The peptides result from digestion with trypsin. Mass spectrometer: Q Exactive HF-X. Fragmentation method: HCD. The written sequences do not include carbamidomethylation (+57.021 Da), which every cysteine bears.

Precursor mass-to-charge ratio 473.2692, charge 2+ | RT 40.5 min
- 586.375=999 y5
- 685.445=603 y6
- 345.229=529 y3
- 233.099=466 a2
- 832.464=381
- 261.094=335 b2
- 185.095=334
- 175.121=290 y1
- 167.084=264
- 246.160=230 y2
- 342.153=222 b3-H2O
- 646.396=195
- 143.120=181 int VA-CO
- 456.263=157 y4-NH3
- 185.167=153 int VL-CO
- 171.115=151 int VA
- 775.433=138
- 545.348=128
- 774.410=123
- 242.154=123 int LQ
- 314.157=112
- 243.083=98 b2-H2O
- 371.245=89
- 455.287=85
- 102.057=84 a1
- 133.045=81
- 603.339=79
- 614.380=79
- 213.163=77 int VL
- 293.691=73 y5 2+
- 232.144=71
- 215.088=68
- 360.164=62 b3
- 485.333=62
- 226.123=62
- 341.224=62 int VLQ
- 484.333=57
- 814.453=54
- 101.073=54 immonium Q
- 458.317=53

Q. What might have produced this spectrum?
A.
#1 EMVLQVAR - fairly high, 95%

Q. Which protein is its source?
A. Glutamyl aminopeptidase (pepA, A0AAW9KAD4, Carnobacterium maltaromaticum), residues 338 to 345; it is shared, with other genes numbering 1.

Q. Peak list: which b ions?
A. b2 and b3.

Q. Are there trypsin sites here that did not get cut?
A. Missed cleavages: none.

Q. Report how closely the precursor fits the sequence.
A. The theoretical value, m/z 473.2629, yields a relative error of +13.2 ppm.